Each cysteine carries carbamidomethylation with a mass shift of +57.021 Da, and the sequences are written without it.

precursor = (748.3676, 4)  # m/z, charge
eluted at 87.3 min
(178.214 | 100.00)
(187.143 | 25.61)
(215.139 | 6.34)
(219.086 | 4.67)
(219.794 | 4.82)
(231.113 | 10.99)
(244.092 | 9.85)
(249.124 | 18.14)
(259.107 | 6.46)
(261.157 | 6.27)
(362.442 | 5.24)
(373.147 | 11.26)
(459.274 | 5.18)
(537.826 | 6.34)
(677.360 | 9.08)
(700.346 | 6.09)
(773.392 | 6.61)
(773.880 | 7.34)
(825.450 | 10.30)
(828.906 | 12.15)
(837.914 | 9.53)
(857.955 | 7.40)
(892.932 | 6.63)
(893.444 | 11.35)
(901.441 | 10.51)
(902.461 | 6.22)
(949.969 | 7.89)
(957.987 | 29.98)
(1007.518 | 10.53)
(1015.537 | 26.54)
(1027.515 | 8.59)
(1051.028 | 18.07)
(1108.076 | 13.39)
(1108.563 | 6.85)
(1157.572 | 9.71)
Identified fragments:
- 261.157: y2 +NK
- 825.450: y7
- 1027.515: y9 +SD
- 773.392: y12 2+ +FK[GG]E
- 901.441: y14 2+ +QQ
- 957.987: y15 2+ +L
- 1007.518: y16 2+ +V
- 1051.028: y17 2+ +S
- 828.906: y13-NH3 2+
- 892.932: y14-NH3 2+
- 259.107: b2-H2O
- 373.147: b3-H2O
- 249.124: a2
Sequence: EFNEEGALSVLQQFK[GG]ESDLSHVQNK, probability 0.90
Calculated mass: 2989.4417 Da; Error: -0.1 ppm; Backbone bonds with an ion: 8 of 24; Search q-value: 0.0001; Protein match: Heterogeneous nuclear ribonucleoprotein R (HNRNPR, O43390); Position in protein: 70-94; Residues the ladder does not order: E1-L8, F14-E16, S17-D18, L19-Q23, N24-K25

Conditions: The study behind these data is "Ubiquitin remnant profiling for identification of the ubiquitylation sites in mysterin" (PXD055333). organism=Homo sapiens. The peptides result from digestion with trypsin. Spectra were recorded on Orbitrap Fusion Lumos using HCD fragmentation.